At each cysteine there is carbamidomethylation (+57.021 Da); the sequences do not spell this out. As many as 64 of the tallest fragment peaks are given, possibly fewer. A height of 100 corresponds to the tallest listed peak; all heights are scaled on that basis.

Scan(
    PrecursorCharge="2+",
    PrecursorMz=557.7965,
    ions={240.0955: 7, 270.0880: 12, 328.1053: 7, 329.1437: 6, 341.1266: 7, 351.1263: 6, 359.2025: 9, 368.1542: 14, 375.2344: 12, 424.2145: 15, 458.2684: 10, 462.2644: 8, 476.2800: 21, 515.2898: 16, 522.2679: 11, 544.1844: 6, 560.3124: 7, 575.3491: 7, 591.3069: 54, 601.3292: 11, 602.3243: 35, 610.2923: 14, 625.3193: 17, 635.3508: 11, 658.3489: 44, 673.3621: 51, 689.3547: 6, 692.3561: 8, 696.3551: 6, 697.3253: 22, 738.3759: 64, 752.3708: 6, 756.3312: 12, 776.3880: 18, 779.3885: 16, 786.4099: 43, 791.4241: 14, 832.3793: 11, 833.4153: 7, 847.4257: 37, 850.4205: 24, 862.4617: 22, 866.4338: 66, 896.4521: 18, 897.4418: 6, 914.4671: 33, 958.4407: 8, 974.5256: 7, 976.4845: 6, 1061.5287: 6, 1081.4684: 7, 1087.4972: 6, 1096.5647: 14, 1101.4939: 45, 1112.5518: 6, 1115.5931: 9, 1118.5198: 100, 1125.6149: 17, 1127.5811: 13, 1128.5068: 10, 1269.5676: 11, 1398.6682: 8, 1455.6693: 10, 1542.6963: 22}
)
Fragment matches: y3 375.2344, y5 601.3292, y6 658.3489, y7 786.4099, y8 914.4671, y8-H2O 896.4521, y8-NH3 897.4418
Putative IDs:
#1 SLQQGPESLR, very likely
Modifications: none
Chemical formula: C46H79N15O17
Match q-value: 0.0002
Taxon: Mus musculus

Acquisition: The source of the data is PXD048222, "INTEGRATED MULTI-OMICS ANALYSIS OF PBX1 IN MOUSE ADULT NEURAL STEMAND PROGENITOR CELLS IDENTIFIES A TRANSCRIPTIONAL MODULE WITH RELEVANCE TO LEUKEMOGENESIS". This sample is of Mus musculus origin. Digestion was done with trypsin. Note that the instrument was timsTOF Pro 2. Fragment m/z values are singly charged equivalents where a charge could be assigned, and as recorded otherwise.